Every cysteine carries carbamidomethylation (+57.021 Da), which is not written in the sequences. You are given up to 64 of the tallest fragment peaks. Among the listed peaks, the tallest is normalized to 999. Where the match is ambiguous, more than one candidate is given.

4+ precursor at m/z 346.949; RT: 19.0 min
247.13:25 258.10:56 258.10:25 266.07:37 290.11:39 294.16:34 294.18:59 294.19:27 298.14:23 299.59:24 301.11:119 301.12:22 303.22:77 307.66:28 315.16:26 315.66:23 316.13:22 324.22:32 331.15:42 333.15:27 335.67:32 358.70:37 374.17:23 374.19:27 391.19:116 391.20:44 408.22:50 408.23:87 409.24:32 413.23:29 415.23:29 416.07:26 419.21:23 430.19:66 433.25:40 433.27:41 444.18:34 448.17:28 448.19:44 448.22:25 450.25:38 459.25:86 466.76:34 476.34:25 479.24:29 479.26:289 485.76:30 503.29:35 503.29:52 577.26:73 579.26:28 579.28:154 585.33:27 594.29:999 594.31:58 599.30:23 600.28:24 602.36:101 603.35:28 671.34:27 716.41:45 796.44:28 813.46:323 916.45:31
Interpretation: IAIHHPNVAEKR, leaning, 80%
Ions assigned: 303.22 y2+, 358.70 y6++, 415.23 y3-NH3+, 466.76 y8-H2O++, 503.29 y4+, 585.33 y5-NH3+, 602.36 y5+, 716.41 y6+, 796.44 y7-NH3+, 813.46 y7+

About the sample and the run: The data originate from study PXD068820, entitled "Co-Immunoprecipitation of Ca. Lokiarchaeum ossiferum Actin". The sample material stems from Candidatus Lokiarchaeum ossiferum. Sample details: material: formaldehyde-crosslinked cell lysate; treatment: anti-Lokiactin antibody pull-down; extract: immunoprecipitation, on-bead digest. Proteins were proteolysed with trypsin. What were the spectra measured on? timsTOF HT.